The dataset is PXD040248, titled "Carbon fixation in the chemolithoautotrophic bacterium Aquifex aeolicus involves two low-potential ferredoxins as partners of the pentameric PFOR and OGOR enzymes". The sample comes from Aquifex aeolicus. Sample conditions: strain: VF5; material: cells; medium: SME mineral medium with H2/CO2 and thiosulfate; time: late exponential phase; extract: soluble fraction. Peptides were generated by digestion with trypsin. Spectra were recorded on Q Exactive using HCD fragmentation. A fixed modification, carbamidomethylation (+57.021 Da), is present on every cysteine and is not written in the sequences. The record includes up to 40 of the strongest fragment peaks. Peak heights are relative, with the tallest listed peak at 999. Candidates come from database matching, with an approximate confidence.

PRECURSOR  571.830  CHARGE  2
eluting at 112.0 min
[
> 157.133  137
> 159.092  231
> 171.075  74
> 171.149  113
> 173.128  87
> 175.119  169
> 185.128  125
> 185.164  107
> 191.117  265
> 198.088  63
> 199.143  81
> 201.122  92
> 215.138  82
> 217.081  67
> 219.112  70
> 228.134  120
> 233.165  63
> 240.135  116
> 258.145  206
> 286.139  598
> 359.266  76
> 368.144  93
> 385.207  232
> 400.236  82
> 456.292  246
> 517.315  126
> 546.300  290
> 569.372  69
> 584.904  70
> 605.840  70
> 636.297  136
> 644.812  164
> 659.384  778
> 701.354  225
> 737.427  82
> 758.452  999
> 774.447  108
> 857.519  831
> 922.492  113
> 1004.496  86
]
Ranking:
- DGIVVINLSGR - 0.99
Formula: C49H87N15O16
Monoisotopic mass: 1141.6455 Da
Share of listed intensity explained: 59%
Bond coverage: 5 of 10
From protein: Tryptophan synthase beta chain 1 (trpB1, O66923)
Position in protein: 371-381
Organism: Aquifex aeolicus
Precursor neutral mass: 1141.645 Da
Labelled peaks: 171.149 (VV-28 internal), 173.128 (LS-28 internal), 175.119 (y1), 199.143 (VV internal), 201.122 (LS internal), 228.134 (IN internal), 258.145 (a3), 286.139 (b3), 385.207 (b4), 546.300 (y5), 659.384 (y6), 758.452 (y7), 857.519 (y8)